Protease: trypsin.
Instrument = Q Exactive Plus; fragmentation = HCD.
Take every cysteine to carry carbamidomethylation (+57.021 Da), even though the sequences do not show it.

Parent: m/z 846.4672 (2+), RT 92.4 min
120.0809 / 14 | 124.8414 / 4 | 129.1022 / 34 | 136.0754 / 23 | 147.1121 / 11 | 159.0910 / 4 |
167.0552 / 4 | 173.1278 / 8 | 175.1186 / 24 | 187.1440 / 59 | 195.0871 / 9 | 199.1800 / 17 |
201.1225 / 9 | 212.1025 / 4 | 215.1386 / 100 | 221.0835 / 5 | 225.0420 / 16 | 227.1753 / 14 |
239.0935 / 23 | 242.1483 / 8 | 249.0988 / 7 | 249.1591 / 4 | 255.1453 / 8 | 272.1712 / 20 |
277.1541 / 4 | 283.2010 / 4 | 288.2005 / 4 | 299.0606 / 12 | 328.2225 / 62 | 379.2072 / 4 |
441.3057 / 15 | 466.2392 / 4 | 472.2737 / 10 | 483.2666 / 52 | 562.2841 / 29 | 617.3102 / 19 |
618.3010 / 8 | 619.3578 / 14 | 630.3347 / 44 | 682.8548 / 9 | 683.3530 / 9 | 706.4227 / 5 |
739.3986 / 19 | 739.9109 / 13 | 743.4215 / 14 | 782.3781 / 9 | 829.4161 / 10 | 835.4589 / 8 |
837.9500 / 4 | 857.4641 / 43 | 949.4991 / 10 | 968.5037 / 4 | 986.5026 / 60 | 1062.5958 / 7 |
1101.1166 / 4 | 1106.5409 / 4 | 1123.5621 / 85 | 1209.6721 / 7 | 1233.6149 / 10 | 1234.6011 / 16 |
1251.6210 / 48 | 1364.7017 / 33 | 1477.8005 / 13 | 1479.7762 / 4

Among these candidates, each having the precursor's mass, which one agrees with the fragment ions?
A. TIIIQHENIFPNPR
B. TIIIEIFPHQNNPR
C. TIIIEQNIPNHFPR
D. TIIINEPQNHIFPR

Best fit: A

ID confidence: 99%
Fragment assignments: 215.14 = b_2, 1123.56 = y_9, 328.22 = b_3, 986.50 = y_8, 187.14 = a_2, 483.27 = y_4, 1251.62 = y_10, 630.33 = y_5, 857.46 = y_7, 1364.70 = y_11, 562.28 = y_9^2, 175.12 = y_1, 272.17 = y_2, 617.31 = y_10-H2O^2, 739.40 = y_12^2, 199.18 = int(II-CO), 1234.60 = y_10-NH3, 441.31 = b_4, 227.18 = int(II), 743.42 = y_6, 120.08 = F immonium, 1477.80 = y_12, 1233.61 = y_10-H2O, 683.35 = y_11^2 iso1, 682.85 = y_11^2, 242.15 = int(IQ), 255.15 = y_2-NH3, 835.46 = b_7, 1062.60 = b_9, 706.42 = b_6, 1106.54 = y_9-NH3, 837.95 = precursor-NH3^2, 466.24 = y_4-NH3, 212.10 = int(PN), 379.21 = int(IQH)